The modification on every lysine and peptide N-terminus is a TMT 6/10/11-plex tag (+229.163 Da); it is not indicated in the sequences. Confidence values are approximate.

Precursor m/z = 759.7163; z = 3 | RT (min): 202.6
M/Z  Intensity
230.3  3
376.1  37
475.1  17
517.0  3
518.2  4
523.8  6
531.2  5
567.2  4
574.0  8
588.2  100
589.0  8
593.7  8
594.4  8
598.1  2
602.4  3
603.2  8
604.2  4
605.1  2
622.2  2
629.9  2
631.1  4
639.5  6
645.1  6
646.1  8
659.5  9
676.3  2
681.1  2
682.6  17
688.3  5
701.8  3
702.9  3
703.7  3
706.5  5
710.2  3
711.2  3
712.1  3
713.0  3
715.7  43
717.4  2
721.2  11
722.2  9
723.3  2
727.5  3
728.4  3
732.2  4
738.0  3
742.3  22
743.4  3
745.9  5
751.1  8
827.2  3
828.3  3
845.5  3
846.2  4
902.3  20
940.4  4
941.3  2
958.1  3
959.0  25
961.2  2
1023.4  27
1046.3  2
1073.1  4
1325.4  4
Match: DNYVPEVSALDQEIIEVD - 0.90
PTMs: only the fixed ones | Precursor mass error: +0.3 ppm | Bonds covered: 10 of 17 | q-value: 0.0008 | Protein: Small ribosomal subunit protein eS17 (RPS17, P08708) | Position in protein: 82-99 | Species: Homo sapiens | Precursor neutral mass: 2276.127 Da | Order not shown by the fragments: D1-Y3, P5-V7, S8-A9, D11-Q12, V17-D18
Fragment annotation:
  588.2 y5
  1023.4 b16^2
  959.0 b15^2
  902.3 b14^2
  475.1 y4
  721.2 b4
  659.5 b10^2
  593.7 b9-H2O^2
  603.2 b9^2
  589.0 y5 M+1
  717.4 y6
  622.2 b3
  1046.3 b7

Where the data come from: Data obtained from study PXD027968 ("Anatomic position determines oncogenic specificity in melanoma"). In terms of species, the sample is from Homo sapiens. Sample conditions: strain: WM3918; material: melanoma cells; genotype: CRKL overexpression; extract: anti-V5 immunoprecipitation; multiplexed groups: V5-tagged CRKL bait (6 replicates) and untagged CRKL control (5 replicates). Digest: trypsin. Acquisition details: instrument Orbitrap Fusion Lumos, fragmentation CID. Low-resolution MS/MS; allow 0.5 m/z on fragment masses.